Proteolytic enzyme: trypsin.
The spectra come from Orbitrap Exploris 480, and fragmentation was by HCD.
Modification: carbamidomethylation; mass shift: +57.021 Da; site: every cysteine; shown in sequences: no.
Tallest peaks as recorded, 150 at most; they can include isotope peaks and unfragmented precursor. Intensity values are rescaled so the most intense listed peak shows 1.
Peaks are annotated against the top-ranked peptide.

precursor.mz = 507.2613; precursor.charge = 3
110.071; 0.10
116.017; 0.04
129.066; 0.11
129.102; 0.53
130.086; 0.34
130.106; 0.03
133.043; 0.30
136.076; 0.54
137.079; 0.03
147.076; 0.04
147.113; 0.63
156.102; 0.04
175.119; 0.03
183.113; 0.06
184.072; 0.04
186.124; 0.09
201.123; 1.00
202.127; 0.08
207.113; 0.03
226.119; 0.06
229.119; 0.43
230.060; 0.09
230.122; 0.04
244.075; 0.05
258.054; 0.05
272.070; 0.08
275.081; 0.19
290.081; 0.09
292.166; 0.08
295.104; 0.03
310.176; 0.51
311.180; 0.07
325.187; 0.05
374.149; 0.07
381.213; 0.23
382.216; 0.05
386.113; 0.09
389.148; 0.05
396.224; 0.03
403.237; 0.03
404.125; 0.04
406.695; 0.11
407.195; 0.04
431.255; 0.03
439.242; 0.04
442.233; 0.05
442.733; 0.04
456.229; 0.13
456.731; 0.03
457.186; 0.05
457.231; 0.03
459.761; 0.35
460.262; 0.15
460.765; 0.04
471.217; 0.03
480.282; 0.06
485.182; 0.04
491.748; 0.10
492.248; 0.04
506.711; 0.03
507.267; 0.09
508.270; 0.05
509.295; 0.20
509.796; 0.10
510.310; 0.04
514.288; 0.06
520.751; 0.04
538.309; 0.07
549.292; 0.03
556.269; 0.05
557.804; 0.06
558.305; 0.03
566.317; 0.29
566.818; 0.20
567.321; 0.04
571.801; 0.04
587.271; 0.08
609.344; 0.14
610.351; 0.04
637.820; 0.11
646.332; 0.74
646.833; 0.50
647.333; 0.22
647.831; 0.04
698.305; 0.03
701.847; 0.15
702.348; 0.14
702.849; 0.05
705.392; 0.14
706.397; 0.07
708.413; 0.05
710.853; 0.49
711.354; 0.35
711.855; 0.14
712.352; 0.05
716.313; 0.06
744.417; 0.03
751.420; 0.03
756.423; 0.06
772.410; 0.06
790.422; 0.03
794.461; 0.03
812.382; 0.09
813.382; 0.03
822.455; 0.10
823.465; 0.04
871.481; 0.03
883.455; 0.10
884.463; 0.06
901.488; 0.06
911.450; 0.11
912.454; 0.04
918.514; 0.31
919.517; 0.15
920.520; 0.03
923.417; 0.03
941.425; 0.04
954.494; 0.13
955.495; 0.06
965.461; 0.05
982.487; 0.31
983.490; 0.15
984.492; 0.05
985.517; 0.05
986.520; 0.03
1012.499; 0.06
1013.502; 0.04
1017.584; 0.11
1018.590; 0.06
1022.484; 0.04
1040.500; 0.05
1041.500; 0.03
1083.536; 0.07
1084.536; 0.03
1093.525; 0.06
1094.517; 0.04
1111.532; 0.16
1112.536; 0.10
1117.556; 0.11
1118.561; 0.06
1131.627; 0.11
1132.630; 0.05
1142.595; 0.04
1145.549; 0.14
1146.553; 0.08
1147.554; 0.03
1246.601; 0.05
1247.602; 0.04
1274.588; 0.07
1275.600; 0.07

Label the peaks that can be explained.
129.102 is y1-H2O, 130.086 is y1-NH3, 130.106 is y1-H2O M+1, 133.043 is immonium C(cam), 136.076 is immonium Y, 137.079 is immonium Y M+1, 147.076 is y2-NH3++, 147.113 is y1, 201.123 is a2, 202.127 is a2 M+1, 226.119 is internal PQ, 229.119 is b2, 230.122 is b2 M+1, 272.070 is internal EC-H2O, 275.081 is internal CN, 290.081 is internal EC, 292.166 is y2-H2O, 310.176 is y2, 311.180 is y2 M+1, 325.187 is internal PQV, 374.149 is internal CNV, 381.213 is y3, 382.216 is y3 M+1, 386.113 is internal ECN-H2O, 389.148 is b3, 396.224 is internal PQVA, 404.125 is internal ECN, 431.255 is y7++, 439.242 is internal GRPQ, 459.761 is y8++, 460.262 is y8++ M+1, 460.765 is y8++ M+2, 480.282 is y4, 485.182 is b4-H2O, 509.295 is y9++, 509.796 is y9++ M+1, 520.751 is b9++, 557.804 is y10-NH3++, 558.305 is y10-NH3++ M+1, 566.317 is y10++, 566.818 is y10++ M+1, 567.321 is y10++ M+2, 637.820 is y11-NH3++, 646.332 is y11++, 646.833 is y11++ M+1, 647.333 is y11++ M+2, 647.831 is y11++ M+3, 701.847 is y12-H2O++, 702.348 is y12-H2O++ M+1, 702.849 is y12-H2O++ M+2, 705.392 is y6, 706.397 is y6 M+1, 710.853 is y12++, 711.354 is y12++ M+1, 711.855 is y12++ M+2, 712.352 is y12++ M+3, 901.488 is y8-NH3, 918.514 is y8, 919.517 is y8 M+1, 920.520 is y8 M+2, 1012.499 is a9, 1013.502 is a9 M+1, 1017.584 is y9, 1018.590 is y9 M+1, 1022.484 is b9-H2O, 1040.500 is b9, 1041.500 is b9 M+1, 1131.627 is y10, 1132.630 is y10 M+1

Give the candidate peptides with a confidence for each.
VECNVGRPQVAYK [99%]

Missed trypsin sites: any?
The peptide contains none.

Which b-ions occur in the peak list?
b2, b3 and b9.

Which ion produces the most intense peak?
The ion at m/z 201.123 is a2, corresponding to the first 2 residues (VE), charge 1+, minus CO.

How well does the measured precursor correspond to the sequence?
The theoretical m/z is 507.2610, which gives an error of +0.5 ppm.